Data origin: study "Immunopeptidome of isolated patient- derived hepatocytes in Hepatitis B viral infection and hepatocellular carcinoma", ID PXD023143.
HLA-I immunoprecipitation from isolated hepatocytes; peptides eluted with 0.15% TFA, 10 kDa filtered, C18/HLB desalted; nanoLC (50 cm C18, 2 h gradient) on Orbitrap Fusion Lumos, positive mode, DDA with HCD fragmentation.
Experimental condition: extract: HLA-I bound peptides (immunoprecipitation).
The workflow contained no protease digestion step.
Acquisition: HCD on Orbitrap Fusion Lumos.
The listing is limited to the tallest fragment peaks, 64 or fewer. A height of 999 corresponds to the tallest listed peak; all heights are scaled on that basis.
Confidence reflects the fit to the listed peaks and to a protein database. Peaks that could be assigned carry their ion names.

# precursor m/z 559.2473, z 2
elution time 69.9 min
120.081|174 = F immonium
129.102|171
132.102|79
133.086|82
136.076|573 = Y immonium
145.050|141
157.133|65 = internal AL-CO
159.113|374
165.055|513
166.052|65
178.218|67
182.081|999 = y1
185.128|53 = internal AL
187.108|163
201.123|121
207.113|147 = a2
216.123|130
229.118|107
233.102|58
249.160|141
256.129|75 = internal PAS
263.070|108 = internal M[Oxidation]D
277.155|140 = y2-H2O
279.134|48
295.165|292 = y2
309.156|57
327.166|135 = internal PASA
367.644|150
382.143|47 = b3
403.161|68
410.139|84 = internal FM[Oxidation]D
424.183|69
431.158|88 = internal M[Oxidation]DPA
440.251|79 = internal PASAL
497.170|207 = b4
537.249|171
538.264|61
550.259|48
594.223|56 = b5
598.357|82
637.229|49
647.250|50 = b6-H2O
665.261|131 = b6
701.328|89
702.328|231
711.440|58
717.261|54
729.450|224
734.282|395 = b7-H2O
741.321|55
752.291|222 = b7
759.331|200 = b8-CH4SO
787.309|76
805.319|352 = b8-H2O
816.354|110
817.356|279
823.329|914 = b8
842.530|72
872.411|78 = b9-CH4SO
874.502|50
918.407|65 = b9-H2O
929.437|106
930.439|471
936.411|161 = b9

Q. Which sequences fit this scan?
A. SFM[Oxidation]DPASALY
How sure: 99%
Likely co-fragmented peptide: SVLDYFSER, 2+, precursor 558.27. Ions: b2 = 187.108; y4 = 538.264; y5 = 701.328; y6 = 816.354; y7 = 929.437